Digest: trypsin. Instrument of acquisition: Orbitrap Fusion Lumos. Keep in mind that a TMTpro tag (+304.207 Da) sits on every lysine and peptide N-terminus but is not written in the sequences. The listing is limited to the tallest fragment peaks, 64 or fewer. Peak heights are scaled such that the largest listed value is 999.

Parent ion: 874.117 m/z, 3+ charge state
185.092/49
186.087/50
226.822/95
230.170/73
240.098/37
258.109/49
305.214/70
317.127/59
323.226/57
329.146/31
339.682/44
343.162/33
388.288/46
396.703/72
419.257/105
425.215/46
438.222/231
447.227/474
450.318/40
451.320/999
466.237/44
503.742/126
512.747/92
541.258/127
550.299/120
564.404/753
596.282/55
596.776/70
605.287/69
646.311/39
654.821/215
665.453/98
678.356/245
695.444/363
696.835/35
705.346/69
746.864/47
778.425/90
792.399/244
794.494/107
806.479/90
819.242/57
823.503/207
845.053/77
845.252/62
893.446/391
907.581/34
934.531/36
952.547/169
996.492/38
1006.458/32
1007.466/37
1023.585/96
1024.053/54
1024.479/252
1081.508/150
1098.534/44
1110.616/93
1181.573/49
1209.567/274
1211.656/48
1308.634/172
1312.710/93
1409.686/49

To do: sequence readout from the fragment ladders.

The uncharged mass of the precursor at m/z 874.117 (3+) is 2619.329 Da.

y ladder from the C-terminus, baseline water + proton = 19.018:
y1 451.320: +432.302 = K(+304.21)
y2 564.404: +113.084 = L/I
y3 695.444: +131.040 = M
y4 823.503: +128.059 = Q
y5 952.547: +129.044 = E
y6 1023.585: +71.038 = A
y7 1110.616: +87.031 = S
y8 1211.656: +101.040 = T
y9 1312.710: +101.054 = T
Intact peptide (MH+) less the final y ion: 1307.63 = a gap (residues unknown)

b ladder from the N-terminus, baseline proton = 1.007:
b1 419.257: +418.250 = N with the terminal +304.21
b2 550.299: +131.042 = M
b3 678.356: +128.057 = Q
b4 792.399: +114.043 = N
b5 893.446: +101.047 = T
b6 1024.479: +131.033 = M
b7 1081.508: +57.029 = G
b8 1209.567: +128.059 = Q
b9 1308.634: +99.067 = V
b10 1409.686: +101.052 = T

Assigned peptide NMQNTMGQVTTSAEQMLK, theoretical mass 2619.332 Da. Telling L from I takes more than these masses.

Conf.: secure
Annotation:
- y_1, 451.320
- y_2, 564.404
- y_3, 695.444
- y_4, 823.503
- y_5, 952.547
- y_6, 1023.585
- y_7, 1110.616
- y_8, 1211.656
- y_9, 1312.710
- b_1, 419.257
- b_2, 550.299
- b_3, 678.356
- b_4, 792.399
- b_5, 893.446
- b_6, 1024.479
- b_7, 1081.508
- b_8, 1209.567
- b_9, 1308.634
- b_10, 1409.686
- y_4-17, 806.479
- y_5-18, 934.531
- b_6-17, 1007.466
- a_6, 996.492
- a_8, 1181.573
- int GQ, 186.087
- int EQ-18, 240.098
- int EQ, 258.109
- int MGQ, 317.127
- int AEQ, 329.146
- cleaved tag, 305.214